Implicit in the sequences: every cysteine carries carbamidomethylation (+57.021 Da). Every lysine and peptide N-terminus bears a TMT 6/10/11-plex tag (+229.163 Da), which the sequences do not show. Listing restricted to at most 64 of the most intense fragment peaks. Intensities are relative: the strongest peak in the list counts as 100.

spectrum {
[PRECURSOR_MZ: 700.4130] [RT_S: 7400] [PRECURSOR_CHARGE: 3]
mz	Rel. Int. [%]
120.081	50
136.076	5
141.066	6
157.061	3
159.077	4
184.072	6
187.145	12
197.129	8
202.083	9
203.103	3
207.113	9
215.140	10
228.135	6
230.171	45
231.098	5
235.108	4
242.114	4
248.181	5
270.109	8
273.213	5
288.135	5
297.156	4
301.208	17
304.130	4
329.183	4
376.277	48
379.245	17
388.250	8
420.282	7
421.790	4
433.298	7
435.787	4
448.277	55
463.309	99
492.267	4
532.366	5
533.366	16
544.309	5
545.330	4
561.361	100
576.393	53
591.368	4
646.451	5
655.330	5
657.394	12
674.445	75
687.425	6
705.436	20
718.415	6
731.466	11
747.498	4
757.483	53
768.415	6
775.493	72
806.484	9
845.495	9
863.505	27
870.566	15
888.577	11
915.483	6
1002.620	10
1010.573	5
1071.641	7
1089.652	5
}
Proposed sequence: AFIITINSFGTELSK
Confidence: 99%
Mods: only the fixed ones
Molecular formula: C92[13C]8H161N19[15N]2O27
Error: +4.4 ppm
Matched intensity: 86%
Bonds covered: 14 of 14
From protein: V-type proton ATPase subunit d 1 (Atp6v0d1, P51863)
Protein positions: 220-234
Order taken from the database: none
Fragment assignments: 376.277: y1, 463.309: y2, 576.393: y3, 705.436: y4, 806.484: y5, 863.505: y6, 1010.573: y7, 301.208: b1, 448.277: b2, 561.361: b3, 674.445: b4, 775.493: b5, 888.577: b6, 1002.620: b7, 1089.652: b8, 687.425: y4-H2O, 845.495: y6-H2O, 757.483: b5-H2O, 870.566: b6-H2O, 1071.641: b8-H2O, 273.213: a1, 420.282: a2, 533.366: a3, 646.451: a4, 747.498: a5, 141.066: internal-GT-H2O, 159.077: internal-GT, 184.072: internal-NS-H2O, 187.145: internal-IT-CO, 197.129: internal-IT-H2O, 202.083: internal-NS, 203.103: internal-TE-CO, 207.113: internal-SF-CO, 215.140: internal-IT, 228.135: internal-IN, 231.098: internal-TE, 235.108: internal-SF, 329.183: internal-TIN, 120.081: imm F, 230.171: intact tag

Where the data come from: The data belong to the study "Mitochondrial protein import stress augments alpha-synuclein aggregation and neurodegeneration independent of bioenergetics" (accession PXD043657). The origin of the sample is Mus musculus. Conditions of this sample: material: spinal cord, Triton X-100 insoluble fraction; extract: 0.5% Triton X-100 insoluble fraction. Proteolytic enzyme: trypsin. Mass spectrometer used: Orbitrap Fusion Lumos.